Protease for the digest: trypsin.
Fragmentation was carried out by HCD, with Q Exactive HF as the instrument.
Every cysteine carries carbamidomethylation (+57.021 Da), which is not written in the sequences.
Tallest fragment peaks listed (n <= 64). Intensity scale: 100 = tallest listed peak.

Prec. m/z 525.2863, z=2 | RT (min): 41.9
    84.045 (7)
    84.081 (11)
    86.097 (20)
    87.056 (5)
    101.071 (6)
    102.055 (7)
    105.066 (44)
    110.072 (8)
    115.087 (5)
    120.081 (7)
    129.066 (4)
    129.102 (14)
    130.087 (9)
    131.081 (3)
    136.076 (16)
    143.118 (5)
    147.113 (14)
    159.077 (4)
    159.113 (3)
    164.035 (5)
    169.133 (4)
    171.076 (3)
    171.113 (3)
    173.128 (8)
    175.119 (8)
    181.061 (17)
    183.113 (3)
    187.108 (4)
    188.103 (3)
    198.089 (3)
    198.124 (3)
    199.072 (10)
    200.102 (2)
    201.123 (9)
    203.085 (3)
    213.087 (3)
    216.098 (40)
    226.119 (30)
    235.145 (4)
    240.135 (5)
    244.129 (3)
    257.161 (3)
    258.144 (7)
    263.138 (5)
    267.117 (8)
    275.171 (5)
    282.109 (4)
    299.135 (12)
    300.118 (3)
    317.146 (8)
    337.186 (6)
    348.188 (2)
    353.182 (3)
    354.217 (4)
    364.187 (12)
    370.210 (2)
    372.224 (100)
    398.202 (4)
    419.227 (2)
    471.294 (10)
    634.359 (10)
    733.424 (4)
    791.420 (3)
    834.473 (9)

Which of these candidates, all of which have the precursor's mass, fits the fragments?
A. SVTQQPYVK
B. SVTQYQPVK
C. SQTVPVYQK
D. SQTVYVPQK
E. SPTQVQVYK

The answer is D, SQTVYVPQK. Series b and y, matched ions: 3 for A, 4 for B, 7 for C, 9 for D and 1 for E.

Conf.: 0.99
Fragment matches:
- 84.045: immonium Q-NH3
- 84.081: immonium K-NH3
- 101.071: immonium Q
- 129.102: y1-H2O+
- 130.087: y1-NH3+
- 136.076: immonium Y
- 147.113: y1+
- 173.128: int TV-CO
- 183.113: int TV-H2O
- 188.103: a2+
- 198.089: b2-H2O+
- 198.124: int PQ-CO
- 199.072: b2-NH3+
- 201.123: int TV
- 216.098: b2+
- 226.119: int PQ
- 235.145: int VY-CO
- 257.161: y2-H2O+
- 258.144: y2-NH3+
- 263.138: int VY
- 275.171: y2+
- 299.135: b3-H2O+
- 300.118: b3-NH3+
- 317.146: b3+
- 364.187: int TVY
- 372.224: y3+
- 398.202: b4-H2O+
- 471.294: y4+
- 634.359: y5+
- 733.424: y6+
- 834.473: y7+